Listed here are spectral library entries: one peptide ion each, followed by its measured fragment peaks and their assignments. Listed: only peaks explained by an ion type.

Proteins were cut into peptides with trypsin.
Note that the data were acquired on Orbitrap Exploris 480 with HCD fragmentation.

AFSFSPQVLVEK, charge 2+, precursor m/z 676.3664
120.081 81 imm F
129.102 8 y1-18
147.113 9 y1
191.117 100 a2
200.140 5 internal-QV-28
207.112 27 internal-FS-28
219.112 52 b2
226.118 8 internal-PQ
228.134 12 internal-QV
235.107 23 internal-FS
258.146 8 y2-18
276.156 11 y2
288.133 21 b3-18
306.144 24 b3
322.141 7 internal-SFS
325.186 9 internal-PQV
375.224 10 y3
406.747 18 y7(2+)
438.271 9 internal-PQVL
441.259 8 y8-18(2+)
450.263 8 y8(2+)
488.308 15 y4
537.339 5 internal-PQVLV
558.307 13 y10-18(2+)
587.375 7 y5
812.486 85 y7
899.518 63 y8
1046.586 28 y9
1133.618 69 y10
ID confidence: secure

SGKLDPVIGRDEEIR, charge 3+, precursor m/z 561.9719
175.119 8 y1
186.123 11 internal-GK
273.155 8 b3
288.202 18 y2
368.229 5 b4-18
386.240 11 b4
501.266 14 b5
513.953 13 y13(3+)
532.961 7 y14(3+)
555.966 4 precursor-18(3+)
556.300 4 precursor-17(3+)
583.810 3 y10-17(2+)
592.324 100 y10(2+)
649.838 35 y11(2+)
698.855 5 b13(2+)
706.380 55 y12(2+)
770.429 5 y13(2+)
857.414 2 y7-17
ID confidence: secure

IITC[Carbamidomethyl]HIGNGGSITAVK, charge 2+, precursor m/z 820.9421
110.071 11 imm H
129.102 24 y1-18
130.086 14 y1-17
147.112 37 y1
199.180 29 a2
227.175 23 b2
246.180 24 y2
317.217 17 y3
328.222 8 b3
399.143 13 internal-TC[Carbamidomethyl]H
418.265 22 y4
512.227 10 internal-ITC[Carbamidomethyl]H
577.320 23 y12(2+)
597.315 24 a5
625.312 40 b5
653.830 19 b13-18(2+)
657.334 19 y13(2+)
662.837 10 b13(2+)
698.854 9 y14-18(2+)
707.857 57 y14(2+)
710.403 11 a6
732.423 14 y8
738.395 37 b6
764.403 12 y15(2+)
764.899 13 y15(2+) iso1
811.939 13 precursor-18(2+)
812.436 27 precursor-17(2+)
846.465 10 y9
903.487 100 y10
909.456 9 b8
1016.570 44 y11
1110.536 11 b11
1153.631 26 y12
1223.628 8 b12
1313.664 9 y13
1395.708 12 b14
1414.704 14 y14
1494.771 10 b15
1495.775 11 b15 iso1
ID confidence: secure